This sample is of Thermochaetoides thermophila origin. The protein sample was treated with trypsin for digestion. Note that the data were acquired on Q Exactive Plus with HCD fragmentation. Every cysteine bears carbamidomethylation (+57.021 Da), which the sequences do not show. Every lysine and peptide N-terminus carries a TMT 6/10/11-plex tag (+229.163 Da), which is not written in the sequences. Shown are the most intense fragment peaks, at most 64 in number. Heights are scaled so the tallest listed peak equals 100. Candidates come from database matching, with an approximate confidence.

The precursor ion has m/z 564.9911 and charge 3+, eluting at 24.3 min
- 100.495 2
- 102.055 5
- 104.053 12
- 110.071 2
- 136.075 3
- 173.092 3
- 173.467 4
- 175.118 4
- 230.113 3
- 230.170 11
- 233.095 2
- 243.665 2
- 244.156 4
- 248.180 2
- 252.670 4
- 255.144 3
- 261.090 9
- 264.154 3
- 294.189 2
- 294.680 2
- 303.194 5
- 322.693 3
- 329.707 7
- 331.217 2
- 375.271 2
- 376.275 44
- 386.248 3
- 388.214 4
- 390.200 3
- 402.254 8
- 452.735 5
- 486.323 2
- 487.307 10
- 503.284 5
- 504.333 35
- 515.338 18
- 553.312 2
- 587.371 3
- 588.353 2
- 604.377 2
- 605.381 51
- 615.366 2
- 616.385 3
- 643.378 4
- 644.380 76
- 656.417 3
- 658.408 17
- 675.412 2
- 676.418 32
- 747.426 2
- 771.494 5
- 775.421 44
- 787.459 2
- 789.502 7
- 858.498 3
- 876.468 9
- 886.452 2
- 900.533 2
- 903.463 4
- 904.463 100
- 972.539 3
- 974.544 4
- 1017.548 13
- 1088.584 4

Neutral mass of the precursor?
Result 1691.951 Da; calc: (m/z − 1.00728) × 3.

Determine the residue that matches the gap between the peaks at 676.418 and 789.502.
The gap amounts to 113.084; the matching residue is leucine or isoleucine (L/I) at residue mass 113.084.

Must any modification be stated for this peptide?
No, none to report.

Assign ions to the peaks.
376.275 y1 +K, 504.333 y2 +Q, 252.670 y2++, 605.381 y3 +T, 303.194 y3++, 676.418 y4 +A, 789.502 y5 +L, 331.217 b1 +T, 402.254 b2 +A, 515.338 b3 +I, 644.380 b4 +E, 775.421 b5 +M, 904.463 b6 +E, 1017.548 b7 +L, 1088.584 b8 +A, 486.323 y2-H2O, 487.307 y2-NH3, 244.156 y2-NH3++, 587.371 y3-H2O, 588.353 y3-NH3, 294.189 y3-H2O++, 294.680 y3-NH3++, 658.408 y4-H2O, 329.707 y4-H2O++, 771.494 y5-H2O, 386.248 y5-H2O++, 900.533 y6-H2O, 886.452 b6-H2O, 616.385 a4, 747.426 a5, 876.468 a6, 173.092 int AT, 230.113 int TQ, 233.095 int EM-CO, 261.090 int EM, 102.055 immonium E, 104.053 immonium M, 230.170 tag ion

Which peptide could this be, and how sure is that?
TAIEMELATQK, 0.99